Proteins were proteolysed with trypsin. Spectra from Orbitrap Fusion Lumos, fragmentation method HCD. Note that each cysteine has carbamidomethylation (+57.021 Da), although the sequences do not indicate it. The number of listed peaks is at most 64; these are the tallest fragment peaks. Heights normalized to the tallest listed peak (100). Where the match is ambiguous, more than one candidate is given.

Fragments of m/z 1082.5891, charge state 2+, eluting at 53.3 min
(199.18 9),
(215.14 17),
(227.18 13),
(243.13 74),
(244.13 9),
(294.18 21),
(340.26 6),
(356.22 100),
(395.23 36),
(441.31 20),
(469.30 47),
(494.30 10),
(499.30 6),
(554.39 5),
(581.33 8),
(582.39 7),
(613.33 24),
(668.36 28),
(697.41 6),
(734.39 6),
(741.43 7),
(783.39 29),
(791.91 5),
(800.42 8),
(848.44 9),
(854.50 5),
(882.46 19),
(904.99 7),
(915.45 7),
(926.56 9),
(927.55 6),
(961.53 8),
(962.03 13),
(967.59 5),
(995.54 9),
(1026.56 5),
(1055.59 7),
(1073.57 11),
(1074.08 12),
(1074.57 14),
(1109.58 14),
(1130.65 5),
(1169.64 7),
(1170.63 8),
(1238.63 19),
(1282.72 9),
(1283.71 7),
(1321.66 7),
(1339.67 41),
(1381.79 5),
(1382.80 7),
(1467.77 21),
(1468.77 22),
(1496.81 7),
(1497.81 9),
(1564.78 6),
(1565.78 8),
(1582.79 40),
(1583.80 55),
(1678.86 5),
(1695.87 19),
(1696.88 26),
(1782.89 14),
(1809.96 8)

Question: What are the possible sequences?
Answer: LELLIDKTENLVDSSVTFK
Estimated confidence: 99%

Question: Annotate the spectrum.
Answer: 199.18 -> int. LL-CO; 215.14 -> a2; 227.18 -> int. LL; 243.13 -> b2; 294.18 -> y2; 340.26 -> int. LLI; 356.22 -> b3; 395.23 -> y3; 441.31 -> a4; 469.30 -> b4; 494.30 -> y4; 554.39 -> a5; 581.33 -> y5; 582.39 -> b5; 668.36 -> y6; 697.41 -> b6; 734.39 -> y13²⁺; 783.39 -> y7; 791.91 -> y14²⁺; 848.44 -> y15²⁺; 882.46 -> y8; 904.99 -> y16²⁺; 926.56 -> b8; 961.53 -> y17²⁺; 962.03 -> y17²⁺ 13C; 995.54 -> y9; 1055.59 -> b9; 1074.08 -> precursor-NH3²⁺; 1109.58 -> y10; 1169.64 -> b10; 1238.63 -> y11; 1282.72 -> b11; 1321.66 -> y12-H2O; 1339.67 -> y12; 1381.79 -> b12; 1382.80 -> b12 13C; 1467.77 -> y13; 1468.77 -> y13 13C; 1496.81 -> b13; 1497.81 -> b13 13C; 1564.78 -> y14-H2O; 1565.78 -> y14-NH3; 1582.79 -> y14; 1583.80 -> y14 13C; 1678.86 -> y15-NH3; 1695.87 -> y15; 1696.88 -> y15 13C

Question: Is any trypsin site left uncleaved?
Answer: missed=1; after K7.

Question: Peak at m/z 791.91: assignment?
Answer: What appears at m/z 791.91 is y14²⁺, namely the last 14 residues (DKTENLVDSSVTFK), charge 2+.

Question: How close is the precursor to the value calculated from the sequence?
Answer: The m/z should be 1082.5910 in theory, so the error is -1.8 ppm.

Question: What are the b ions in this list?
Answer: b2, b3, b4, b5, b6, b8, b9, b10, b11, b12 and b13.